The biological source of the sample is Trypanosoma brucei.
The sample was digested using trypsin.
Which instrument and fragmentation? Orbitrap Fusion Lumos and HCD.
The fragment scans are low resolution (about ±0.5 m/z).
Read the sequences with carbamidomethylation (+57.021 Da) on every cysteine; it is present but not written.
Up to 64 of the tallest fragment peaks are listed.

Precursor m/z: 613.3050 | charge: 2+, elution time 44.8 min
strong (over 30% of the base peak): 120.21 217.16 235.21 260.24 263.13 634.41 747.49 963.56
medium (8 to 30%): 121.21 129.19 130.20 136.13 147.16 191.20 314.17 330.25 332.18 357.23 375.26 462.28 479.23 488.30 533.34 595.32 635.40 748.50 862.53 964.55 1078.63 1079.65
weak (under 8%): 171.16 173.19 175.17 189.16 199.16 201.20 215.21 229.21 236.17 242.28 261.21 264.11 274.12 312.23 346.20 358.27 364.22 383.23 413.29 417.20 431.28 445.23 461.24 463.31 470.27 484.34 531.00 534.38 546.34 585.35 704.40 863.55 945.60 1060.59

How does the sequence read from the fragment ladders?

Precursor m/z = 613.3050, charge = 2+, neutral mass = 1224.595 Da.

y series, C-terminal residue first, counted from water plus a proton (19.018):
y1 147.16: +128.14 = K/Q
y2 260.24: +113.08 = L/I
y3 375.26: +115.02 = D
y4 462.28: +87.02 = S
y5 533.34: +71.06 = A
y6 634.41: +101.07 = T
y7 747.49: +113.08 = L/I
y8 862.53: +115.04 = D
y9 963.56: +101.03 = T
y10 1078.63: +115.07 = D
From: last y ion; to: whole peptide (MH+); difference: 146.97 = F

b series from the N-terminal end, starting value H+ (1.007):
b2 263.13: +262.12 = tentatively D + F, or D + M(+15.99), or M + M, or V + Y, order unknown
b3 364.22: +101.09 = T
b4 479.23: +115.01 = D

Calculated mass 1224.587 Da; matched peptide FDTDLTASDLK. Note that the steps do not separate L from I or K from Q.

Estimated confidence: almost certain
Interpreted peaks: 235.21 a2, 263.13 b2, 634.41 y6, 260.24 y2, 963.56 y9, 747.49 y7, 533.34 y5, 462.28 y4, 862.53 y8, 375.26 y3, 964.55 y9 13C, 1078.63 y10, 147.16 y1, 129.19 y1-H2O, 635.40 y6 13C, 748.50 y7 13C, 1079.65 y10 13C, 479.23 b4, 357.23 y3-H2O, 863.55 y8 13C, 461.24 b4-H2O, 534.38 y5 13C, 242.28 y2-H2O, 1060.59 y10-H2O, 364.22 b3, 945.60 y9-H2O, 463.31 y4 13C, 346.20 b3-H2O, 445.23 y4-NH3